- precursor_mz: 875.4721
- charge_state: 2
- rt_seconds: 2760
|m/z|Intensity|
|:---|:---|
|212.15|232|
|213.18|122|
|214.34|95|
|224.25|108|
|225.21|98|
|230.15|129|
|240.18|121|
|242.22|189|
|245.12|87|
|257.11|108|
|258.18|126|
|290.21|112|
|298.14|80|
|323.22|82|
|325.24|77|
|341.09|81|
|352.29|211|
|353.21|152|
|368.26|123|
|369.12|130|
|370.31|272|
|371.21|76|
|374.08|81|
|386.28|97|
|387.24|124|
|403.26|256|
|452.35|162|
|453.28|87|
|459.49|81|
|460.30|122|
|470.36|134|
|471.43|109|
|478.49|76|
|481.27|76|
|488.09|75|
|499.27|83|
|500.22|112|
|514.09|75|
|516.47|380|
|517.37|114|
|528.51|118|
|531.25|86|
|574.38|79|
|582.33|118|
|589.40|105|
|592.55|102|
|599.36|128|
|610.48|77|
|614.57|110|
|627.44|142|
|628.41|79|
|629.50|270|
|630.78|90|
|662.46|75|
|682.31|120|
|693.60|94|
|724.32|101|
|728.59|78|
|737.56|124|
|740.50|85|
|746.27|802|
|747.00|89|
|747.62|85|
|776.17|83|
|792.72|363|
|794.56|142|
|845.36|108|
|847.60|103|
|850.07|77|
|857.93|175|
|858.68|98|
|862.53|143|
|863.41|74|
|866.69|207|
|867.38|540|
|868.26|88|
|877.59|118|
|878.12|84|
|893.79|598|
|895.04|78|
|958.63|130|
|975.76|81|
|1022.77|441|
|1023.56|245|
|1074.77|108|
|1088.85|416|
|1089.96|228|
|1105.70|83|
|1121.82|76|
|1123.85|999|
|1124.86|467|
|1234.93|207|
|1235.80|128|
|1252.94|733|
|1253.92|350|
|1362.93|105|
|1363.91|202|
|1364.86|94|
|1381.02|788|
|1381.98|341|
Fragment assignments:
mz,ion
290.21,y2
370.31,b3
371.21,b3+i
481.27,b4-NH3
516.47,y4
517.37,y4+i
610.48,b5-NH3
627.44,b5
629.50,y5
728.59,b6
746.27,y12-H2O(2+)
792.72,y6
866.69,parent-H2O(2+)
893.79,y7
958.63,b8
1022.77,y8
1121.82,b9
1123.85,y9
1124.86,y9+i
1234.93,b10
1235.80,b10+i
1252.94,y10
1253.92,y10+i
1362.93,y11-H2O
1363.91,y11-NH3
1364.86,y11-NH3+i
1381.02,y11
1381.98,y11+i
ID: KIQQETETYILLDR
Reliability: almost certain
Also possible: none
Intensity explained: 49%; Bonds covered: 9 of 13; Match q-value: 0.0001; Measured neutral mass: 1748.930 Da; Order not fixed by the main ion series: K1-Q3, D13-R14

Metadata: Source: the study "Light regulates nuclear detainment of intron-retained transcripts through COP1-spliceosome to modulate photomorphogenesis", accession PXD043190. Species: Arabidopsis thaliana. Conditions of this sample: genotype: DCS4 overexpression (Flag tag); treatment: immunoprecipitation bait DCS4 (Flag tag). The protein sample was treated with trypsin for digestion. Mass spectrometer: Orbitrap Fusion. Fragmentation method: HCD. Low-resolution MS/MS; allow 0.5 m/z on fragment masses.